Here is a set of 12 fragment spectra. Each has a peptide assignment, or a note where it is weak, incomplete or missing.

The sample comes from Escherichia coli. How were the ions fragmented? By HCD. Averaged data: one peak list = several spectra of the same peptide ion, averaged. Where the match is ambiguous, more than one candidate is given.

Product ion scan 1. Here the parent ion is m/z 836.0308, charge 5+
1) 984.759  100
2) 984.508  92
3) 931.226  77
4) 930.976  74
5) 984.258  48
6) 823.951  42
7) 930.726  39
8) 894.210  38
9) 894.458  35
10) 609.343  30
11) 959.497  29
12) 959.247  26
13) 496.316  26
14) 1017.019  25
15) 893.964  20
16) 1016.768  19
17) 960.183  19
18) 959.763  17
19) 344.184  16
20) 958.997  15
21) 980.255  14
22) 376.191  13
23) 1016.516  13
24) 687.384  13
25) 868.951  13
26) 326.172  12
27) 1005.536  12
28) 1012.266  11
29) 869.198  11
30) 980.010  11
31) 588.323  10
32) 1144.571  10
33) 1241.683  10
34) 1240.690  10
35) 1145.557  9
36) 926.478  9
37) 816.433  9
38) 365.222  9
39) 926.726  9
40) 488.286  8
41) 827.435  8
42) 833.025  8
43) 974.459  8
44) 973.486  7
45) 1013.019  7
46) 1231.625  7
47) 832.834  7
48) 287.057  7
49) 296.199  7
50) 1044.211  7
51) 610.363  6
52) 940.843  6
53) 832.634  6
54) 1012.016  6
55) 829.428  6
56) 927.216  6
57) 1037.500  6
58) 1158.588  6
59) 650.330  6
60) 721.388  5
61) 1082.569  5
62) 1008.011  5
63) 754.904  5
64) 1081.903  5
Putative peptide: IETLFTNDLDHGPYISETLRVDPTNDRLSALVEIYR
Assignment confidence: highly likely, 90%
PTMs: none | Share of listed intensity explained: 15% | Order not shown by the fragments: I1-T3, L4-D10, P13-I15, S16-E17, T18-R20, V21-D22, P23-D26, R27-R36
Annotation:
326.172  b3-H2O
344.184  b3
610.363  y10++
650.330  b11++
687.384  b6-H2O
816.433  y21+++
823.951  y14++
832.634  precursor-NH3^5
832.834  precursor-NH3^5 13C
833.025  precursor-NH3^5 13C2
940.843  y24+++
973.486  b17++
1005.536  y26+++
1144.571  b10-H2O
1145.557  b10-NH3
1158.588  b20++

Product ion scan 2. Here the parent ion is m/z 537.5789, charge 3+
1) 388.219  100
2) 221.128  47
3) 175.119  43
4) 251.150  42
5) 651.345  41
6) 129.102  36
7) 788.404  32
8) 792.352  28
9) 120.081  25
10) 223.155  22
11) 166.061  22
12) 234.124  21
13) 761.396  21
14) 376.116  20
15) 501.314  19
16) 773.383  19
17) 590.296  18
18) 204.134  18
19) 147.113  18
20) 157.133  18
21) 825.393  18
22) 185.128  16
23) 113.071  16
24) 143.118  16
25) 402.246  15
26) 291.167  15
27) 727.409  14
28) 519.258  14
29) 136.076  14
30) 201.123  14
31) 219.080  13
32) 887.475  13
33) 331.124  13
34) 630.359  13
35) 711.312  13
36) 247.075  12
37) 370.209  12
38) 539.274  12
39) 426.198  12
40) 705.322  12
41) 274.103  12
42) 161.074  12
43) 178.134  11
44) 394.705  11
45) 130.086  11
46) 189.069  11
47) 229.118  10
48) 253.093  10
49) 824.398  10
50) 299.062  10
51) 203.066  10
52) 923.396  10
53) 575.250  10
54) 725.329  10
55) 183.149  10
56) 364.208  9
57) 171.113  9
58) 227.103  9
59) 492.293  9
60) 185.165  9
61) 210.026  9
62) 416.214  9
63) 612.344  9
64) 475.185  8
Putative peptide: IAGSDIMMSDAMPSGK
Assignment confidence: almost certain, 99%
PTMs: none | Share of listed intensity explained: 32% | Order not shown by the fragments: I1-A2, G3-M7
Annotation:
129.102  y1-H2O
130.086  y1-NH3
147.113  y1
157.133  a2
185.128  b2
204.134  y2
274.103  internal SDA
291.167  y3
331.124  internal AGSD
370.209  y4-H2O
388.219  y4
426.198  b5-H2O
519.258  y5
590.296  y6
705.322  y7
792.352  y8
923.396  y9

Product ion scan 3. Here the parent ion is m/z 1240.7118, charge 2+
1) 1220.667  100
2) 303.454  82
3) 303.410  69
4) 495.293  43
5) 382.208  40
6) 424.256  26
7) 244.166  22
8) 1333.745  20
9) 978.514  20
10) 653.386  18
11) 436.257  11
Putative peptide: IAAPAAPVTIELIPGYFQITAVPK
Assignment confidence: about even, 60%
Annotation:
244.166  y2
424.256  b5
436.257  internal PAAPV
495.293  b6
653.386  internal PVTIEL
1220.667  y11
1333.745  y12

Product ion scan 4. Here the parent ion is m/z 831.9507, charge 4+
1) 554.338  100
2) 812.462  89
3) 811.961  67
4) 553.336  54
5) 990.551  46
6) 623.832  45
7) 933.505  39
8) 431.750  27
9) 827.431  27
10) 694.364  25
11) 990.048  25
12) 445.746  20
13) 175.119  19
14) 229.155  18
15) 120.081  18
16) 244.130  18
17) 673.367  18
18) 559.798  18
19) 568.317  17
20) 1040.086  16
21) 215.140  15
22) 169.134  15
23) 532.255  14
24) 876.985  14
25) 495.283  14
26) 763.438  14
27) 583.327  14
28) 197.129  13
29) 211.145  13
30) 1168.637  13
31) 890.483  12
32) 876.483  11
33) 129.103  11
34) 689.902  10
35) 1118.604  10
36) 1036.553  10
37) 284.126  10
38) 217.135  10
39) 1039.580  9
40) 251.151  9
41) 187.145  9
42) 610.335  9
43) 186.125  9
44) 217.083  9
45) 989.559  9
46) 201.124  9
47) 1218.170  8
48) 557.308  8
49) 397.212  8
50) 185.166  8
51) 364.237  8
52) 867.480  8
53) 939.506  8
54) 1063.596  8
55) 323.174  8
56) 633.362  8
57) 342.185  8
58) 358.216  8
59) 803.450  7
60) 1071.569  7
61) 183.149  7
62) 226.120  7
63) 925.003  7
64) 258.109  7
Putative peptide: ITEGRHPVVEQVLN[Deamidated]EPFIANPLNLSPQRR
Assignment confidence: almost certain, 98%
PTMs: deamidation on N14 | Share of listed intensity explained: 55% | Order not shown by the fragments: I1-T2, E3-R5, P7-V8, L13-N14, A19-R28
Annotation:
120.081  imm. F
175.119  y1
183.149  internal PL-CO
187.145  a2
197.129  b2-H2O
201.124  internal LS
211.145  internal PL
215.140  b2
226.120  internal PQ
258.109  internal EQ
358.216  internal PFI
445.746  b8++
495.283  b9++
557.308  b5
559.798  b10++
623.832  b11++
633.362  y11++
673.367  b12++
689.902  y12++
694.364  b6
763.438  y13++
803.450  y14-NH3++
811.961  y14++
812.462  y21+++
867.480  y15-H2O++
876.483  y15++
876.985  y15++ 13C
890.483  b8
925.003  y16-H2O++
989.559  b9
990.551  y17++
1040.086  y18++
1063.596  y9-NH3
1118.604  b10
1168.637  y20++
1218.170  y21++

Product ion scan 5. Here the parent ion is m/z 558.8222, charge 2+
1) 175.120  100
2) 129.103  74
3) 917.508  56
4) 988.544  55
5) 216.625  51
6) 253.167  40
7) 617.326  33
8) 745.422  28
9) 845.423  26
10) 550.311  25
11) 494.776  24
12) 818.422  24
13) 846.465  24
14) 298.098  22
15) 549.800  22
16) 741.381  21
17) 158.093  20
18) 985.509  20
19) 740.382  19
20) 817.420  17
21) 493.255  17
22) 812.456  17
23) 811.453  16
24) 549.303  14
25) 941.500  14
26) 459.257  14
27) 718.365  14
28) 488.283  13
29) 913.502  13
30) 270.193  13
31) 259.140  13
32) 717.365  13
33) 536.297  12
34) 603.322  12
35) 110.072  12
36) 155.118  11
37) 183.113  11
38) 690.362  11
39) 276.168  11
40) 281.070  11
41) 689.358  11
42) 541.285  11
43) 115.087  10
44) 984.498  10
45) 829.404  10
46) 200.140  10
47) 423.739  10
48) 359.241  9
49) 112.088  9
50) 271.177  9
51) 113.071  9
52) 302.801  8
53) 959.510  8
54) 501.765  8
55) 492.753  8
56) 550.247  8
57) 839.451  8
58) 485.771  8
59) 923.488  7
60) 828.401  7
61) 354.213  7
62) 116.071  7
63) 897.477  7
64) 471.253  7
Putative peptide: KAATKEEAIR
Assignment confidence: almost certain, 99%
PTMs: none | Share of listed intensity explained: 47% | Order not shown by the fragments: A8-I9
Annotation:
112.088  imm. R-NH3
158.093  y1-NH3
175.120  y1
183.113  b2-NH3
200.140  b2
253.167  b3-H2O
270.193  y2-H2O
271.177  b3
354.213  b4-H2O
359.241  y3
423.739  y7++
459.257  y8++
471.253  y4-NH3
485.771  y9-H2O++
488.283  y4
494.776  y9++
550.311  precursor-NH3++
617.326  y5
741.381  b7-NH3
745.422  y6
846.465  y7
917.508  y8
988.544  y9

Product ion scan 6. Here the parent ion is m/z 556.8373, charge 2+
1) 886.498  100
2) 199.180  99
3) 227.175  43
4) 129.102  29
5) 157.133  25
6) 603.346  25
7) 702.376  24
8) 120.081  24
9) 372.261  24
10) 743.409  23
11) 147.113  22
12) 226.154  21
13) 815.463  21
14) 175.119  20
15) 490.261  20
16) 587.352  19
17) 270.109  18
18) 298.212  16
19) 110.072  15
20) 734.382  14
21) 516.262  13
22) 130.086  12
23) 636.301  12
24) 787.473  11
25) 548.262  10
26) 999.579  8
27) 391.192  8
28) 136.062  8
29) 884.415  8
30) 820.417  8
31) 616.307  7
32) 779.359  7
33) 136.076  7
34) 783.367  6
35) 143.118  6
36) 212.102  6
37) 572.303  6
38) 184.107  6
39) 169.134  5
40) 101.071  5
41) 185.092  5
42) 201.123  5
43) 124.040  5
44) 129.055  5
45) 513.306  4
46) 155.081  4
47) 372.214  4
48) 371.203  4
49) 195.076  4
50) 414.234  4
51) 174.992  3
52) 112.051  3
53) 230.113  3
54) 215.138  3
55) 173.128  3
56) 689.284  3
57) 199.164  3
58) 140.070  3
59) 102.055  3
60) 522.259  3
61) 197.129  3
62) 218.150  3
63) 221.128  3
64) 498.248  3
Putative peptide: IIAIDTNPKK
Assignment confidence: almost certain, 99%
PTMs: none | Share of listed intensity explained: 53% | Order not shown by the fragments: T6-N7, P8-K9
Annotation:
129.102  y1-H2O
130.086  y1-NH3
147.113  y1
184.107  internal NP-CO
199.180  a2
212.102  internal NP
226.154  internal PK
227.175  b2
298.212  b3
372.261  y3
587.352  y5
702.376  y6
815.463  y7
886.498  y8
999.579  y9

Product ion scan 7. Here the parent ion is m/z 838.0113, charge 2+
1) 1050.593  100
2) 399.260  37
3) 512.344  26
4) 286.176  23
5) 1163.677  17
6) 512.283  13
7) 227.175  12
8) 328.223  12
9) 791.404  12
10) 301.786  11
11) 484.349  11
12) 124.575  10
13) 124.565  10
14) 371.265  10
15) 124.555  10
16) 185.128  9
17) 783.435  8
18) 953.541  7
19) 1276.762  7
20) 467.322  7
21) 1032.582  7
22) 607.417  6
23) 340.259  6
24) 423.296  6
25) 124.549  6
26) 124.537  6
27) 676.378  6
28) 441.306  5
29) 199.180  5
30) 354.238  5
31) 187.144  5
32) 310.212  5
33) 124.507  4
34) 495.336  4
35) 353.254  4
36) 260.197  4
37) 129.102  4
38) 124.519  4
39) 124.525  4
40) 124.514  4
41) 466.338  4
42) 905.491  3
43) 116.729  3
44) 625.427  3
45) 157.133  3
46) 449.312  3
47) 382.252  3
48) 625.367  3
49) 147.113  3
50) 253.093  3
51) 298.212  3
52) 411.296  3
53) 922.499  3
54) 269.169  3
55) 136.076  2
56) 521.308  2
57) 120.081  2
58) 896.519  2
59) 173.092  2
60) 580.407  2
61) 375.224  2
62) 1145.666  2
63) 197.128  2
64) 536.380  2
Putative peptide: IATLLLPGIGTIHDLK
Assignment confidence: almost certain, 99%
PTMs: none | Share of listed intensity explained: 70% | Order not shown by the fragments: I1-A2, G10-T11
Annotation:
129.102  y1-H2O
147.113  y1
157.133  a2
173.092  internal AT
185.128  b2
199.180  internal LL-CO
227.175  internal LL
253.093  internal HD
260.197  y2
286.176  b3
310.212  internal TLL-H2O
328.223  internal TLL
340.259  internal LLL
371.265  a4
375.224  y3
399.260  b4
441.306  internal TLLL
484.349  a5
512.283  y4
512.344  b5
607.417  b6-H2O
625.367  y5
625.427  b6
783.435  y7
896.519  y8
953.541  y9
1032.582  y10-H2O
1050.593  y10
1145.666  y11-H2O
1163.677  y11
1276.762  y12

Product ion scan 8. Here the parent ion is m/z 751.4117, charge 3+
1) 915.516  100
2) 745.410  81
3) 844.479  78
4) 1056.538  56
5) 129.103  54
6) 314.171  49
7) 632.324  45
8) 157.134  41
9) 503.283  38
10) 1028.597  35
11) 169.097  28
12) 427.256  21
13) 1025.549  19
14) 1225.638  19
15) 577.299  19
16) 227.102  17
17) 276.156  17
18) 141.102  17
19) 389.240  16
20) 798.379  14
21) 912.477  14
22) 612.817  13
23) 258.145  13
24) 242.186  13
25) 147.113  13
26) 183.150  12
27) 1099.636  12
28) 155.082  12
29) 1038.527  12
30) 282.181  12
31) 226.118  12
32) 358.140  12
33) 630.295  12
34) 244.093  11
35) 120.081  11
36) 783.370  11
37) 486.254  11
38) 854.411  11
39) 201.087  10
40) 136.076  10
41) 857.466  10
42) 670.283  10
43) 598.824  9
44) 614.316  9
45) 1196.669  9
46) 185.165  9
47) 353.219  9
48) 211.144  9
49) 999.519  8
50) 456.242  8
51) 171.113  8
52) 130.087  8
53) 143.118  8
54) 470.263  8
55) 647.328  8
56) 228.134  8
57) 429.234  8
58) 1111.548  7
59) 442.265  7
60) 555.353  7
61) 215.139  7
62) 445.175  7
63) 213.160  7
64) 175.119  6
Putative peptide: IAELKPEMSGPALAVIENLEK
Assignment confidence: almost certain, 99%
PTMs: none | Share of listed intensity explained: 85% | Order not shown by the fragments: I1-E3, P6-M8
Annotation:
129.103  y1-H2O
130.087  y1-NH3
141.102  internal PA-CO
143.118  internal AV-CO
147.113  y1
155.082  internal GP
157.134  a2
169.097  internal PA
171.113  internal AV
185.165  internal VI-CO
201.087  internal AE
213.160  internal VI
226.118  internal GPA
227.102  internal PE
228.134  internal NL
242.186  internal LK
244.093  internal EN
258.145  y2-H2O
276.156  y2
282.181  internal PAL
314.171  b3
353.219  internal PALA
358.140  internal PEM
389.240  y3
427.256  b4
442.265  internal AELK
445.175  internal PEMS
456.242  internal VIEN
470.263  internal IENL
486.254  y4-NH3
503.283  y4
555.353  b5
577.299  b11++
612.817  b12++
614.316  y5-H2O
632.324  y5
745.410  y6
844.479  y7
912.477  b8
915.516  y8
999.519  b9
1025.549  y19-H2O++
1028.597  y9
1038.527  b10-H2O
1056.538  b10
1099.636  y10

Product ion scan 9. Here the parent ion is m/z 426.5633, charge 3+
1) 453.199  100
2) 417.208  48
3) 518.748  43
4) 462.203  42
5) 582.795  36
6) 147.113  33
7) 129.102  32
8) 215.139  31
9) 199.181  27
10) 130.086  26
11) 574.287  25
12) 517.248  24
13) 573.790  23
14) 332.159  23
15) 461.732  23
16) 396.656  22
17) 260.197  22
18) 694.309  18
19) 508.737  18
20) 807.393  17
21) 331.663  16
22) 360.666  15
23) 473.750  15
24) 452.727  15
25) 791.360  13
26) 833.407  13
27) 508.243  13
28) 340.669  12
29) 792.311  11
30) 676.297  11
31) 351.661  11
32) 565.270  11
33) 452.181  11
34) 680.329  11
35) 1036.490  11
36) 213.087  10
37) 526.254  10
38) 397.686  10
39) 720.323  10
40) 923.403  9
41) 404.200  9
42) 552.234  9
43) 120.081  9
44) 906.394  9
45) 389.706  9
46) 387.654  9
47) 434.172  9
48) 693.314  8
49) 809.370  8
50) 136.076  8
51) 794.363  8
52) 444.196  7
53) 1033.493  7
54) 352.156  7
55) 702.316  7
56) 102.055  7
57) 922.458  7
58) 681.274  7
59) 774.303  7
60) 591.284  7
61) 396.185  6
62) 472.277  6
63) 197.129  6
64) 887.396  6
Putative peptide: ILEIEGLPDLK, carrying a potassium ion in place of a proton (+37.956 Da) at an undetermined site
Assignment confidence: almost certain, 99%
Annotation:
102.055  imm. E
129.102  y1-H2O
130.086  y1-NH3
147.113  y1
199.181  a2
260.197  y2
331.663  y6-H2O++
332.159  y6-NH3++
340.669  y6++
396.185  y7-H2O++
452.727  y8-H2O++
461.732  y8++
517.248  y9-H2O++
526.254  y9++
573.790  y10-H2O++
574.287  y10-NH3++
582.795  y10++
680.329  y6
791.360  y7-H2O
809.370  y7
922.458  y8
1033.493  y9-H2O

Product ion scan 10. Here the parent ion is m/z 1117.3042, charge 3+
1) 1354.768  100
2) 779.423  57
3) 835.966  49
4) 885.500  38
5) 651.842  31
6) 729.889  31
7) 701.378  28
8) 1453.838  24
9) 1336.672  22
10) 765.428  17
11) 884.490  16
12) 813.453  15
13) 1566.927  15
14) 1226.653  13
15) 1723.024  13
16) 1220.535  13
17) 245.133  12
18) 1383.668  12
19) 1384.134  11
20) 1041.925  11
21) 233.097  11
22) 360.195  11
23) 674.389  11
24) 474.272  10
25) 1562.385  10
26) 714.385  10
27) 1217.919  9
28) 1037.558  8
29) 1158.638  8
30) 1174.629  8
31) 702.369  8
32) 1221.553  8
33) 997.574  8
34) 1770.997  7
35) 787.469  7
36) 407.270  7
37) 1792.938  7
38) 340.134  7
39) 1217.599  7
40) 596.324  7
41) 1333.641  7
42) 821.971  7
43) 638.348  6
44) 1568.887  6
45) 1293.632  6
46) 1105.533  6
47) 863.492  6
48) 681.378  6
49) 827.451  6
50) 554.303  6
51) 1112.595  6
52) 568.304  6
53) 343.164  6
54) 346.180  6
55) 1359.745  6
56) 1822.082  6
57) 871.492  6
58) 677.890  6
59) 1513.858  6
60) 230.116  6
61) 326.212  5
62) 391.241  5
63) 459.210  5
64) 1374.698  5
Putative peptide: ILPPLVSSIVEDHQVGVIVPVEELLTVQAQK
Assignment confidence: highly likely, 90%
PTMs: none | Share of listed intensity explained: 29% | Order not shown by the fragments: P4-Q14, G16-V17, P20-V21, E22-L24, T26-V27, Q28-K31
Annotation:
407.270  internal PPLV
474.272  y4
568.304  internal PVEEL
674.389  y6
677.890  y12++
787.469  y7
1041.925  y29+++
1158.638  y10
1354.768  y12
1453.838  y13
1513.858  y28++
1562.385  y29++
1566.927  y14
1723.024  y16
1822.082  y17

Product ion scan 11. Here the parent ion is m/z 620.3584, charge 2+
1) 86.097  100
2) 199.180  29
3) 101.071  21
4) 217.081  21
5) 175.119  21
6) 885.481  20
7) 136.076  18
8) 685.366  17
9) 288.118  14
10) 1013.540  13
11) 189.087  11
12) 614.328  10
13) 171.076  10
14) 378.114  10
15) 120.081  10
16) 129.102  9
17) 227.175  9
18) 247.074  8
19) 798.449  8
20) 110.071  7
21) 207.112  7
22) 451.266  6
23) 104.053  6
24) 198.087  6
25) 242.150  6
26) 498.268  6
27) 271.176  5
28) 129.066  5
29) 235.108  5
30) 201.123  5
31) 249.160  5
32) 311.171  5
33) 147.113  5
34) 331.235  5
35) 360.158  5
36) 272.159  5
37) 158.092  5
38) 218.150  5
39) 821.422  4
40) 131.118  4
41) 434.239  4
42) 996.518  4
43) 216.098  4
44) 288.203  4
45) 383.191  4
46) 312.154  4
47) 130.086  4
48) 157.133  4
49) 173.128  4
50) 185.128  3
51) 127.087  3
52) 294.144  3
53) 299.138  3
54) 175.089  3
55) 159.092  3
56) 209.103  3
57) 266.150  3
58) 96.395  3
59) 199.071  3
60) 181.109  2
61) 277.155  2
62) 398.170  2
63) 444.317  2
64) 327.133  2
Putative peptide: ILQSLAYYLR
Assignment confidence: almost certain, 99%
PTMs: none | Share of listed intensity explained: 66% | Order not shown by the fragments: none
Annotation:
86.097  imm. L/I
101.071  imm. Q
136.076  imm. Y
157.133  internal LA-CO
158.092  y1-NH3
173.128  internal SL-CO
175.119  y1
185.128  internal LA
198.087  internal QS-H2O
199.180  a2
201.123  internal SL
207.112  internal AY-CO
216.098  internal QS
227.175  b2
235.108  internal AY
242.150  internal LQ
249.160  internal YL-CO
271.176  y2-NH3
272.159  internal SLA
277.155  internal YL
288.203  y2
299.138  internal YY-CO
327.133  internal YY
398.170  internal AYY
434.239  y3-NH3
451.266  y3
498.268  y8-H2O++
614.328  y4
685.366  y5
798.449  y6
885.481  y7
996.518  y8-NH3
1013.540  y8

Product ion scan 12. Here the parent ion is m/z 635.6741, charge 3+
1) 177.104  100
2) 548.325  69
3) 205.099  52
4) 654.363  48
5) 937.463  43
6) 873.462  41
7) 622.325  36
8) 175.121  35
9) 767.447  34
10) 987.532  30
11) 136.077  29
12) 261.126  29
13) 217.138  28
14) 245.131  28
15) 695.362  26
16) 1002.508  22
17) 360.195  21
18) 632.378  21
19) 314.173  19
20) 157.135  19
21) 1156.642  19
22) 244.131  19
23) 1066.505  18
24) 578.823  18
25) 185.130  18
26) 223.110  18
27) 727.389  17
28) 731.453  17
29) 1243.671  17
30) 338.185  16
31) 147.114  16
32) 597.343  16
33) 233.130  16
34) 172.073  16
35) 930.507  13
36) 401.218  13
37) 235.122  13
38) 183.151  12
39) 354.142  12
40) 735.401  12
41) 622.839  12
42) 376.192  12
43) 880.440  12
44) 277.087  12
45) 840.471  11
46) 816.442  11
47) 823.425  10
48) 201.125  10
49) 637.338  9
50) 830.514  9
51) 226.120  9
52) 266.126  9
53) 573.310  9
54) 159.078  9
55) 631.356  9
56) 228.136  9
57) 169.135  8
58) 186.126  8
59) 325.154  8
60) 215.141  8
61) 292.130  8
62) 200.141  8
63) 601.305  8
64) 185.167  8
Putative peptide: IASYQVSPNDVVSIREK
Assignment confidence: highly likely, 90%
PTMs: none | Share of listed intensity explained: 16% | Order not shown by the fragments: I1-A2, S3-V6, P8-D10, S13-E16
Annotation:
136.077  imm. Y
147.114  y1
157.135  a2
185.130  b2
578.823  y10++
632.378  y5
727.389  y13-NH3++
731.453  y6
830.514  y7
1156.642  y10
1243.671  y11